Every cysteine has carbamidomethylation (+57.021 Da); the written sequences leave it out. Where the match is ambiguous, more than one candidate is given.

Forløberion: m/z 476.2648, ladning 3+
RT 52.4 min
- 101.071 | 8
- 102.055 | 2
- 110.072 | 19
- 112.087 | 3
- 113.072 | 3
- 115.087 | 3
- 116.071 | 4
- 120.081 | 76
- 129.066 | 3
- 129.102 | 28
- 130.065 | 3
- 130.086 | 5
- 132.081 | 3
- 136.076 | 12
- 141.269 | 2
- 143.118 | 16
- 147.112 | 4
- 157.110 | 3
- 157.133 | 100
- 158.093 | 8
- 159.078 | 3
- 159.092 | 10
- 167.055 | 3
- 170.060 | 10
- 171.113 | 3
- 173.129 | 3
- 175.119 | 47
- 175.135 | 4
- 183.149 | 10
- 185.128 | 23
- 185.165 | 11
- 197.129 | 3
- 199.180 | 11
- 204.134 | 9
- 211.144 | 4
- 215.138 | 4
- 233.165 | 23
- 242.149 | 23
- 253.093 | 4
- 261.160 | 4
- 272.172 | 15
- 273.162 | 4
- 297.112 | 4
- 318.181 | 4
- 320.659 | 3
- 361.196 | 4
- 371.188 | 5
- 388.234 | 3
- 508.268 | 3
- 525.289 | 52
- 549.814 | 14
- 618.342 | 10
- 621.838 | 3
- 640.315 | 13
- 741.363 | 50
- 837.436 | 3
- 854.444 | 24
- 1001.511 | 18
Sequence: AIAGIFITDHNVR
Estimated probability: 99%
Modified residues: none; Formula: C64H103N19O18; Monoisotopic mass: 1425.7728 Da; Mass error: -0.2 ppm; Cleavages seen: 8 of 12; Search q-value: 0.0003; Protein: beta-N-acetylhexosaminidase (SAMN04488557_0620, A0A1I7MWW1); Protein positions: 126-138; Observed mass: 1425.773 Da; Order not shown by the fragments: A1-I2, A3-I5, N11-V12
Fragment ions: 157.133 is a2; 120.081 is imm(F); 525.289 is y4; 741.363 is y6; 175.119 is y1; 854.444 is y7; 233.165 is internal IF-CO; 242.149 is internal IAG; 185.128 is b2; 110.072 is imm(H); 1001.511 is y8; 143.118 is internal GI-CO; 640.315 is y5; 101.071 is internal AG-CO; 158.093 is y1-NH3; 371.188 is y6^2; 318.181 is internal GIF; 261.160 is internal IF; 215.138 is internal IT; 253.093 is internal DH; 508.268 is y4-NH3; 621.838 is y11^2; 320.659 is y5^2; 837.436 is y7-NH3; 129.066 is internal AG; 388.234 is y3; 112.087 is imm(R-NH3); 197.129 is internal IT-H2O; 171.113 is internal GI

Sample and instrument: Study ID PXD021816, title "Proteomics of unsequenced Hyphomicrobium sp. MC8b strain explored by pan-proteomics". Taxon: Hyphomicrobium sp. MC8b. Recorded for this sample: strain: MC8b; material: cells; medium: mineral minimal medium; time: exponential phase; genome: PRJEB40967. Peptides were produced with trypsin as the protease. Run on Q Exactive HF.